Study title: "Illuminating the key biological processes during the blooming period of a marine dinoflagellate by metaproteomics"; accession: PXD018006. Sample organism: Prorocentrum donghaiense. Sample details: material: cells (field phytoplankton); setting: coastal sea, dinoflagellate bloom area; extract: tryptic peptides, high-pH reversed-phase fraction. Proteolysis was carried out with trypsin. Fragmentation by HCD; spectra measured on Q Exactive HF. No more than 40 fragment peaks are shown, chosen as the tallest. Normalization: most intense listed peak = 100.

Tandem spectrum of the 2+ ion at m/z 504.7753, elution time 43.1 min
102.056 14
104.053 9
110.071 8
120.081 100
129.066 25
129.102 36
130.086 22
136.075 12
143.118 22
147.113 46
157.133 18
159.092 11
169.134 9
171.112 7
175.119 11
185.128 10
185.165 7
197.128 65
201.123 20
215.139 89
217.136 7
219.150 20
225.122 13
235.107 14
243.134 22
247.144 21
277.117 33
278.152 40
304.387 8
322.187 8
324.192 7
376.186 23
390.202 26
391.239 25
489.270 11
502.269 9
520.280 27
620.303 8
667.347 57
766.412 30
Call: EIVFELMK
Certainty: 99%
Molecular formula: C47H77N9O13S
Intensity explained: 72%
Bonds covered: 6 of 7
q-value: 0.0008
Residues the ladder does not order: E1-I2
Fragment assignments:
  102.056 a1+
  104.053 Imm-M
  120.081 Imm-F
  129.102 y1-H2O+
  130.086 y1-NH3+
  147.113 y1+
  215.139 a2+
  219.150 int. VF-CO
  225.122 b2-H2O+
  243.134 b2+
  247.144 int. VF
  277.117 int. FE
  278.152 y2+
  324.192 b3-H2O+
  376.186 int. VFE
  390.202 int. FEL
  391.239 y3+
  489.270 b4+
  502.269 y4-H2O+
  520.280 y4+
  667.347 y5+
  766.412 y6+